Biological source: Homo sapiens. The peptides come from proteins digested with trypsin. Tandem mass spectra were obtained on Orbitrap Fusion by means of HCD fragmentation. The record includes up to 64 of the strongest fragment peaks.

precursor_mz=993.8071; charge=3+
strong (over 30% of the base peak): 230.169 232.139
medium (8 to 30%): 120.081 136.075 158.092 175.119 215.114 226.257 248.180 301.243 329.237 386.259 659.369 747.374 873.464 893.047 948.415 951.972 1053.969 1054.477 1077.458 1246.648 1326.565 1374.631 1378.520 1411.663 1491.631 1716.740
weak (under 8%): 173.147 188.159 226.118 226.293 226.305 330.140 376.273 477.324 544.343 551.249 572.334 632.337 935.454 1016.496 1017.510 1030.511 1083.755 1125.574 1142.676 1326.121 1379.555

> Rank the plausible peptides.
[+229.1629]-VGWSVDFSRPQLGEDEFSYGFDGR
ID confidence: near certain

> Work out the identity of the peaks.
imm(F) 120.08, imm(Y) 136.08, y1-NH3 158.09, y1 175.12, y2-NH3 215.11, internal-PQ 226.12, tag ion 230.17, y2 232.14, a1 301.24, b1 329.24, y3-NH3 330.14, b2 386.26, a3 544.34, y5 551.25, b3 572.33, b9^2+ 632.34, b4 659.37, b6 873.46, y8 948.42, b15^2+ 951.97, b16^2+ 1016.50, y18^2+ 1053.97, y18^2+ iso1 1054.48, y9 1077.46, b9-NH3 1246.65, b22^2+ 1374.63, y13 1491.63, y15 1716.74

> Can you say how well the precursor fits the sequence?
Calculated m/z: 993.8085; error: -1.4 ppm.

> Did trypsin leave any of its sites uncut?
It has none.

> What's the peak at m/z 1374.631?
The peak at m/z 1374.631 belongs to b22^2+, i.e. the first 22 residues (VGWSVDFSRPQLGEDEFSYGFD), charge 2+.